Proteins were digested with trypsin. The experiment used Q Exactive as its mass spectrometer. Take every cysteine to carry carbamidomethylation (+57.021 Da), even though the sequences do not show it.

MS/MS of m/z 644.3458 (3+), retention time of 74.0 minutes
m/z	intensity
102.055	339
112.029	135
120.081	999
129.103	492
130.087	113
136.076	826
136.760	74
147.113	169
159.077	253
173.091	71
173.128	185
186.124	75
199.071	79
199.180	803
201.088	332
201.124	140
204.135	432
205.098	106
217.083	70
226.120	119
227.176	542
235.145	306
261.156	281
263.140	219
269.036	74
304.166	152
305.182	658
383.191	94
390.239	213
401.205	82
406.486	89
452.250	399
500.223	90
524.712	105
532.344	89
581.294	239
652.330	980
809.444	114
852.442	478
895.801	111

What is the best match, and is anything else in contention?
  LLYVFGVSAESLAEFTGK (prob. 0.99)

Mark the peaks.
147.113	y1
204.135	y2
305.182	y3
452.250	y4
581.294	y5
652.330	y6
852.442	y8
227.176	b2
390.239	b3
129.103	y1-H2O
130.087	y1-NH3
186.124	y2-H2O
199.180	a2
159.077	int SA
173.091	int AE-CO
173.128	int SL-CO
199.071	int ES-H2O
201.088	int AE
201.124	int SL
205.098	int FG
217.083	int ES
235.145	int YV-CO
263.140	int YV
304.166	int VFG
401.205	int AESL
102.055	imm(E)
120.081	imm(F)
136.076	imm(Y)

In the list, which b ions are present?
b2 and b3.